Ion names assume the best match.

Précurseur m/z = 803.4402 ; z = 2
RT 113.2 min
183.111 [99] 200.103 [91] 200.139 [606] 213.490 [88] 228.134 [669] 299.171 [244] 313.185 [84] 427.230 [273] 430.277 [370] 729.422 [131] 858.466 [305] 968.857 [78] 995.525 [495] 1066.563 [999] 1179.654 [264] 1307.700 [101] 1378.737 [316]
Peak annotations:
mz,ion
430.277,y4
729.422,y7 +IAD
858.466,y8 +E
995.525,y9 +H
1066.563,y10 +A
1179.654,y11 +I
1307.700,y12 +Q
1378.737,y13 +A
228.134,b2 +NI
299.171,b3 +A
427.230,b4 +Q
200.139,a2
200.103,internal AQ
313.185,internal IAQ
Peptide: NIAQIAHEIADLAAR [secure, 99%]
Chemical formula: C69H116N22O22
Intensity explained: 95%
Backbone bonds with an ion: 8 of 14
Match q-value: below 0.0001
Observed mass: 1604.866 Da
Order not fixed by the main ion series: N1-I2, I9-D11, L12-R15

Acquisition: Biological source: Microbacterium sp. Conditions of this sample: strain: Viu2A. Proteolysis: trypsin. Instrument: Q Exactive HF.